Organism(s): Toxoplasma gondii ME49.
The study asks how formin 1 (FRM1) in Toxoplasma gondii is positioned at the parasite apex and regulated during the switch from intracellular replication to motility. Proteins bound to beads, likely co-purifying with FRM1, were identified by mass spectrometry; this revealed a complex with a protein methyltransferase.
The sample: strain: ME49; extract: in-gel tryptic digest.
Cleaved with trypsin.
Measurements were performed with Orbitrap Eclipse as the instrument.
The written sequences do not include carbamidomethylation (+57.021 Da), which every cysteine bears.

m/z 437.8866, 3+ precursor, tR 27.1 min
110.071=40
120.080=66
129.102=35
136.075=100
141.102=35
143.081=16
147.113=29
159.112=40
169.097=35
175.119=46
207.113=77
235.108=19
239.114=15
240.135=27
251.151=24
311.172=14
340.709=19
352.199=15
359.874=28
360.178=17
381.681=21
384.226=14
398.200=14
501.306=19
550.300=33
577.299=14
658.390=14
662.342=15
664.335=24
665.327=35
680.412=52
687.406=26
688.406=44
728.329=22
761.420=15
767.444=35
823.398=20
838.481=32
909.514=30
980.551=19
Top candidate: THLHSADLFDR (prob. 0.99)
Precursor error: +0.9 ppm | Explained intensity: 24% | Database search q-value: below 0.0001 | From protein: Probable ATP-dependent 6-phosphofructokinase (TGME49_240890, A0A125YZ29) | Precursor neutral mass: 1310.638 Da | Order taken from the database: T1-H2, S5-A6, L8-D10
Labelled peaks: immonium H (110.071) | immonium F (120.080) | y1 (175.119) | b2 (239.114) | b3 (352.199) | b7++ (381.681) | y4 (550.300) | y5 (665.327) | y7 (823.398)
Looks chimeric with: YAPAAASPSHLVK (3+, m/z 437.91): y1 (147.113) | b2 (235.108) | y6 (680.412) | y7 (767.444) | y8 (838.481) | y9 (909.514) | y10 (980.551)